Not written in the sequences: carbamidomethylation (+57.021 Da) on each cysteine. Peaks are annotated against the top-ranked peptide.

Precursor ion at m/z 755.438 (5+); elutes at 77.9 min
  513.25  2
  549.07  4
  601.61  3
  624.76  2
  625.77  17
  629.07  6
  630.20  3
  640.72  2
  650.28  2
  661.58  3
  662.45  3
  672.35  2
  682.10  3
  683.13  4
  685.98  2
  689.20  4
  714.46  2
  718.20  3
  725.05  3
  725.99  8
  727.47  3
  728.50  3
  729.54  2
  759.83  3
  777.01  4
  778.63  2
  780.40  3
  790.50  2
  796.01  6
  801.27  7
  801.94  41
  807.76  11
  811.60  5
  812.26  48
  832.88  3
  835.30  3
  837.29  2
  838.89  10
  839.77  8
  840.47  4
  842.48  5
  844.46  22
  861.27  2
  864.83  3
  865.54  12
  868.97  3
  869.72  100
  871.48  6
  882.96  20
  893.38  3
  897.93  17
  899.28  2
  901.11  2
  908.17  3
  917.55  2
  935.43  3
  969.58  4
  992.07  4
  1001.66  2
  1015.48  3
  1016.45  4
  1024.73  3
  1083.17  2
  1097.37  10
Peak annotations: y22+++ (801.94), y23+++ (844.46), y24+++ (882.96), b9 (1015.48)
Shortlist:
1. DAITEPLKFIDQPLPIIKAENKEAAPAKKAEKKK (very likely, 90%)
Backbone bonds with an ion: 4 of 33
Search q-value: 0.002
Protein match: Elongation factor 1-gamma (tef3, P40921)
Protein positions: 199-232
Protein's organism: Schizosaccharomyces pombe

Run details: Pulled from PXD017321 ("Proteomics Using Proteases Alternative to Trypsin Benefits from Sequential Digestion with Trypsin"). Species of origin: Schizosaccharomyces pombe OY26. Conditions of this sample: strain: oy26; material: whole cell lysate; extract: in-gel digest with AspN. The digesting enzyme was Asp-N. How were the spectra acquired? On LTQ Orbitrap Elite, using CID. Fragment tolerance: 0.5 m/z.